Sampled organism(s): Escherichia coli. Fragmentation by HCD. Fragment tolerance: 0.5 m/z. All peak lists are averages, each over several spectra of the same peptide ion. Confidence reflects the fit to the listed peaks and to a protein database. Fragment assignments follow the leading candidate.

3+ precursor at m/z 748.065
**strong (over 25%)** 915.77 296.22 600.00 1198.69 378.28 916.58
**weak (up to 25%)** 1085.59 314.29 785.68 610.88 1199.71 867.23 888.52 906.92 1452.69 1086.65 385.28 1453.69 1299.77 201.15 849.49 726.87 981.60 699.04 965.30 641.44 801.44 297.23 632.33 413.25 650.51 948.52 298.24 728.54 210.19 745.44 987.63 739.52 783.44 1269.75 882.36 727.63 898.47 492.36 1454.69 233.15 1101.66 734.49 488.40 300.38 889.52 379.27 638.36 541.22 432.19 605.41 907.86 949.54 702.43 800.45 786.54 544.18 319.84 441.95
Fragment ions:
* 605.41 = y6
* 734.49 = y7
* 849.49 = y8
* 948.52 = y9
* 1085.59 = y10
* 1198.69 = y11
* 600.00 = y11^2+
* 1269.75 = y12
* 785.68 = y15^2+
* 867.23 = y16^2+
* 915.77 = y17^2+
* 610.88 = y17^3+
* 965.30 = y18^2+
* 201.15 = b2
* 314.29 = b3
* 413.25 = b4
* 296.22 = b3-H2O
* 492.36 = b5-H2O
* 385.28 = a4
* 702.43 = a7
* 949.54 = y9 iso1
* 1086.65 = y10 iso1
* 1199.71 = y11 iso1
Candidate sequences:
1) LSLVPYGNEAIHVDEL[Label:13C(6)]NPAGK (99%)
Stretches of unproven order: L1-S2, G7-E9, L16-K21